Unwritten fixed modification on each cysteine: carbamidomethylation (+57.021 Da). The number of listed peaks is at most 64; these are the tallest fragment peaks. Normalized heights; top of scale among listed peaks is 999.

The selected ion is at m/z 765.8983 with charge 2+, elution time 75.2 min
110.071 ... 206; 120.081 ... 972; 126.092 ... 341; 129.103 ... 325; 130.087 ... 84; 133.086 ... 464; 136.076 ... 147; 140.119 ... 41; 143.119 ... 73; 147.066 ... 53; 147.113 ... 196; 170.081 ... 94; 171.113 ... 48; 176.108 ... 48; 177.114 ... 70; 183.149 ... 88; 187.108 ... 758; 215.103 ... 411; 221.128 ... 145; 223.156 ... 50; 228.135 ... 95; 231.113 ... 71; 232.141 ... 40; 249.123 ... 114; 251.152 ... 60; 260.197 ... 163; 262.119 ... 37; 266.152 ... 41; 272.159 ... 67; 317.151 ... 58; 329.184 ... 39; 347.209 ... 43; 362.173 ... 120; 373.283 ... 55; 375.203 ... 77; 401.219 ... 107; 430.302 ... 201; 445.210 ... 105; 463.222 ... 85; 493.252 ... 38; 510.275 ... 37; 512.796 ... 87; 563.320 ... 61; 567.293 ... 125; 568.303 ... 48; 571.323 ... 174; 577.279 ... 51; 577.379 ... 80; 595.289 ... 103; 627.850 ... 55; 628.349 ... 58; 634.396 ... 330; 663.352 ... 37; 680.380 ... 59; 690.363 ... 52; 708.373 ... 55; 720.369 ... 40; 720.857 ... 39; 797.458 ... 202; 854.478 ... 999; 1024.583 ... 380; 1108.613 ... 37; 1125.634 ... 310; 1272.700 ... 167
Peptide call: DVFTK[Malonyl]GYGFGLIK
Match confidence: 99%
PTMs: malonylation on K5
Monoisotopic mass: 1529.7766 Da
Bond coverage: 12 of 12
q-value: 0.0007
Taxon: Mus musculus
Order not fixed by the main ion series: none
Peak identities: {"immonium F": 120.081, "y1-H2O": 129.103, "y1-NH3": 130.087, "immonium Y": 136.076, "GL-CO internal": 143.119, "y1": 147.113, "GL internal": 171.113, "a2": 187.108, "b2": 215.103, "FT-CO internal": 221.128, "FT-H2O internal": 231.113, "FT internal": 249.123, "y2": 260.197, "GFG internal": 262.119, "b3": 362.173, "y3": 373.283, "GFGL internal": 375.203, "y4": 430.302, "b4-H2O": 445.210, "b4": 463.222, "y5": 577.379, "y6": 634.396, "y12++": 708.373, "y7": 797.458, "y8": 854.478}

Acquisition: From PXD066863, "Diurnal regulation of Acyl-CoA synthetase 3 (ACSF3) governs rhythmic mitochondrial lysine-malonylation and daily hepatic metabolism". The sample comes from Mus musculus. Experimental condition: material: liver; genotype: Acsf3 knockdown (sh-Acsf3); time: 21 hour; extract: anti-malonyl-lysine antibody enrichment; spike-in: heavy SILAC liver reference mix. For digestion, trypsin was used. Measured on Orbitrap Exploris 480 (HCD).